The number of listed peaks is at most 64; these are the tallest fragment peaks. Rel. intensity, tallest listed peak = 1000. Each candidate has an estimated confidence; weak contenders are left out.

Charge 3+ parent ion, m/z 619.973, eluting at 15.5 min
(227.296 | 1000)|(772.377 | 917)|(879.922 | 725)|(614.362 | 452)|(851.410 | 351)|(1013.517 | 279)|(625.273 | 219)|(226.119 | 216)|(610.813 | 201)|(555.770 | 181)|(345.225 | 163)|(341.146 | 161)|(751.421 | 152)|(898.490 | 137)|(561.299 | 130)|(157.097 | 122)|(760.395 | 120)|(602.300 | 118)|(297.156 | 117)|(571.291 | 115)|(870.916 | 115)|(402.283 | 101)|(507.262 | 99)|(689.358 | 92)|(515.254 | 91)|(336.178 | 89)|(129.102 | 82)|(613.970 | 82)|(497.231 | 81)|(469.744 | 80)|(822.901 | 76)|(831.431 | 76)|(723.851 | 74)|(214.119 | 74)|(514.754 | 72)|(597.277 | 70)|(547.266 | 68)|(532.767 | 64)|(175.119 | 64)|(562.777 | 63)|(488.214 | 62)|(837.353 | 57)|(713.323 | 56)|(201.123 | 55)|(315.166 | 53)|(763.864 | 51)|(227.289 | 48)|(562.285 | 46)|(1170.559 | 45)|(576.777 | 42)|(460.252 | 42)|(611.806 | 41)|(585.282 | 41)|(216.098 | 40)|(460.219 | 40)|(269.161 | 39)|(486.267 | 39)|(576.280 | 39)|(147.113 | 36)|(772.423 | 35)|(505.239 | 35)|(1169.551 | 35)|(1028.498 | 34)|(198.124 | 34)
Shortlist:
#1 VGGTPSREQDAAQTDGLR (prob. 99%)
Calculated mass: 1856.8977 Da | Matched intensity: 46% | Source protein: Synaptopodin-2 (SYNPO2, Q9UMS6) | Organism: Homo sapiens | Measured neutral mass: 1856.897 Da
Fragment annotation:
(227.296 | 1000) = ?|(772.377 | 917) = y14++|(879.922 | 725) = y17++|(614.362 | 452) = ?|(851.410 | 351) = y16++|(1013.517 | 279) = ?|(625.273 | 219) = ?|(226.119 | 216) = ?|(610.813 | 201) = ?|(555.770 | 181) = ?|(345.225 | 163) = y3|(341.146 | 161) = ?|(751.421 | 152) = ?|(898.490 | 137) = ?|(561.299 | 130) = y5|(157.097 | 122) = b2|(760.395 | 120) = y7|(602.300 | 118) = ?|(297.156 | 117) = b4-H2O|(571.291 | 115) = ?|(870.916 | 115) = y17-H2O++|(402.283 | 101) = ?|(507.262 | 99) = ?|(689.358 | 92) = y6|(515.254 | 91) = ?|(336.178 | 89) = y6-H2O++|(129.102 | 82) = a2|(613.970 | 82) = p-H2O+++|(497.231 | 81) = ?|(469.744 | 80) = ?|(822.901 | 76) = y15++|(831.431 | 76) = y8|(723.851 | 74) = y13++|(214.119 | 74) = b3|(514.754 | 72) = ?|(597.277 | 70) = ?|(547.266 | 68) = ?|(532.767 | 64) = ?|(175.119 | 64) = y1|(562.777 | 63) = ?|(488.214 | 62) = ?|(837.353 | 57) = ?|(713.323 | 56) = int(PSREQD)|(201.123 | 55) = ?|(315.166 | 53) = b4|(763.864 | 51) = y14-NH3++|(227.289 | 48) = ?|(562.285 | 46) = ?|(1170.559 | 45) = b12 isotope|(576.777 | 42) = b12-H2O++ isotope|(460.252 | 42) = y4|(611.806 | 41) = ?|(585.282 | 41) = b12++|(216.098 | 40) = int(GGT)|(460.219 | 40) = ?|(269.161 | 39) = ?|(486.267 | 39) = ?|(576.280 | 39) = b12-H2O++|(147.113 | 36) = ?|(772.423 | 35) = ?|(505.239 | 35) = b10-H2O++|(1169.551 | 35) = b12|(1028.498 | 34) = ?|(198.124 | 34) = ?

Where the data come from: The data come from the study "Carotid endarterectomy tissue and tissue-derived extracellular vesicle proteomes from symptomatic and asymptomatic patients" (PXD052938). Sample organism: Homo sapiens. The protease used was trypsin. Acquisition details: instrument Orbitrap Exploris 480, fragmentation HCD.